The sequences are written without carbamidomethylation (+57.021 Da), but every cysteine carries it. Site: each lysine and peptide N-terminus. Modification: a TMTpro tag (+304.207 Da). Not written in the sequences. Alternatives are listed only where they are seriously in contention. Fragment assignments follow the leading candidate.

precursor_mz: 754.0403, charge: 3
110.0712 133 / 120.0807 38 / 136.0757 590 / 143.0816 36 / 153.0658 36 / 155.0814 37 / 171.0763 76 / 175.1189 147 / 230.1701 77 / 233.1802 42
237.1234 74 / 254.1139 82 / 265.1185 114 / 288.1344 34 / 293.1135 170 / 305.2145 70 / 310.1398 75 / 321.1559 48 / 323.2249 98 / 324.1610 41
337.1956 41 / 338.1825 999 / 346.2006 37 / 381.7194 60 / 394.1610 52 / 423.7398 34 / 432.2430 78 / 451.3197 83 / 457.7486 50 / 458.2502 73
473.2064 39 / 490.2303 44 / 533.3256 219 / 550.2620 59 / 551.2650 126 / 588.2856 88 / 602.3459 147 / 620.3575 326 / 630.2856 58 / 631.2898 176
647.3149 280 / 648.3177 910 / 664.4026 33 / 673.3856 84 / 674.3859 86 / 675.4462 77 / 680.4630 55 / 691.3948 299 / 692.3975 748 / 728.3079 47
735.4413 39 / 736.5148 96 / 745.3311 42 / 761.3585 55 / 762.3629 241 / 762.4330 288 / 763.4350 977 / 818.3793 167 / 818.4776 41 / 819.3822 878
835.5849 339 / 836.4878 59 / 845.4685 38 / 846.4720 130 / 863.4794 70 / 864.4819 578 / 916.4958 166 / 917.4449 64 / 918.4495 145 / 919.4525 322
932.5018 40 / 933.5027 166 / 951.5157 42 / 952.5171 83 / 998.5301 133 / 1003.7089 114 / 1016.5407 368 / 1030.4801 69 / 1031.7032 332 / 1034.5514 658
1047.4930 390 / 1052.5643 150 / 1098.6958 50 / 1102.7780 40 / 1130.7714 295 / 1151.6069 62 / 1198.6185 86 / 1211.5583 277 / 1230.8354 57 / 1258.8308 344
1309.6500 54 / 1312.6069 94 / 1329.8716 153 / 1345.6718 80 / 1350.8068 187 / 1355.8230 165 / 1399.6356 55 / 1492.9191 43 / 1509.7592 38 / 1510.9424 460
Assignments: 175.12 [y1 +R], 338.18 [y2 +Y], 550.26 [y4 +PD], 647.31 [y5 +P], 324.16 [y5^2], 761.36 [y6 +N], 818.38 [y7 +G], 917.44 [y8 +V], 533.33 [b2 +ID], 620.36 [b3 +S], 691.39 [b4 +A], 762.43 [b5 +A], 863.48 [b6 +T], 321.16 [y2-17], 630.29 [y5-17], 602.35 [b3-18], 673.39 [b4-18], 845.47 [b6-18], 932.50 [b7-18], 310.14 [int PPD], 394.16 [int TYE], 473.21 [int PPDY], 136.08 [Y immonium], 305.21 [cleaved tag]
Peptide candidates:
1) IDSAATSTYEVGNPPDYR, probability 99%
Elemental formula: C92[13C]7H151N23[15N]2O35
Calculated mass: 2259.0980 Da
Intensity explained: 25%
Bonds covered: 12 of 17
Protein: Low molecular weight phosphotyrosine protein phosphatase (Acp1, P41498)
Location: 42-59
Precursor neutral mass: 2259.099 Da
Order not shown by the fragments: I1-D2, S7-E10, P15-D16

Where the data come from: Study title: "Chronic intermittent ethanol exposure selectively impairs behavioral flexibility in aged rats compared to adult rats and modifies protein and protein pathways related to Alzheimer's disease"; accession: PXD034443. The sample was obtained from Rattus norvegicus. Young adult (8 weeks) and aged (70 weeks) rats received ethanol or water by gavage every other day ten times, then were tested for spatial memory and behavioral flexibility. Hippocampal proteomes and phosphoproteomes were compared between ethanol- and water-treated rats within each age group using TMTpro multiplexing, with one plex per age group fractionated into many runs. Conditions of this sample: material: hippocampus; time: young adult (8 weeks old at start); tmt mix: ethanol gavage and water gavage rats; fraction: 15. Proteins were cut into peptides with trypsin. Spectra from Q Exactive HF.